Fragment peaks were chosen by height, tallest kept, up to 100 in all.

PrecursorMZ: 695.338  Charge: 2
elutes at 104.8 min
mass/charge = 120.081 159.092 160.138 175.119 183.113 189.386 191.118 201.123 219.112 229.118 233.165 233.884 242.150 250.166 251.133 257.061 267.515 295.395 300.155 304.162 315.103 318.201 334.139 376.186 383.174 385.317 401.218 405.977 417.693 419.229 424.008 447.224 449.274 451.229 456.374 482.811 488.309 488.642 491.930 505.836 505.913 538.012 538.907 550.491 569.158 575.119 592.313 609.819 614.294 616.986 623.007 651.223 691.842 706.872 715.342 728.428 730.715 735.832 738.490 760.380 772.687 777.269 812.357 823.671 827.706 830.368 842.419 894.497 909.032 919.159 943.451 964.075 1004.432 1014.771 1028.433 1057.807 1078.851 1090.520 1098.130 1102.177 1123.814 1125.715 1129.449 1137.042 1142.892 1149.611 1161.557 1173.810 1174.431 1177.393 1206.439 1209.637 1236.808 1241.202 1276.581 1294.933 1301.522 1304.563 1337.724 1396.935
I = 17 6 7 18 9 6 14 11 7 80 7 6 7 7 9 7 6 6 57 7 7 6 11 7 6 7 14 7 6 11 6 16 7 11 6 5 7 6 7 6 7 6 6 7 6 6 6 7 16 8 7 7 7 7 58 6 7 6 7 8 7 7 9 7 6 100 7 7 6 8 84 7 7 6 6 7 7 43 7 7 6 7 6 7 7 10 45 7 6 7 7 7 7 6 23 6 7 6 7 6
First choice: IDAFLDTYFER [confident, 99%]
PTMs: none; Theoretical neutral mass: 1388.6612 Da; Share of listed intensity explained: 54%; Order taken from the database: none
Fragment annotation: Imm-F 120.081, y1 175.119, int(AF-CO) 191.118, a2 201.123, int(AF) 219.112, b2 229.118, b3 300.155, y2 304.162, int(DAF) 334.139, int(FLD) 376.186, a4 419.229, b4 447.224, y3 451.229, y4 614.294, y5 715.342, y6-H2O 812.357, y6 830.368, y7 943.451, y8 1090.520, y9 1161.557, y10 1276.581

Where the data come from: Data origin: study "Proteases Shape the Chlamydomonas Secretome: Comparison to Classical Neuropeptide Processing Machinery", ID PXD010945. Species: Chlamydomonas reinhardtii. Experimental condition: material: soluble secretome of mating gametes; extract: SDS-PAGE gel slice, tryptic digest. Digested with trypsin. Instrument = Orbitrap Fusion.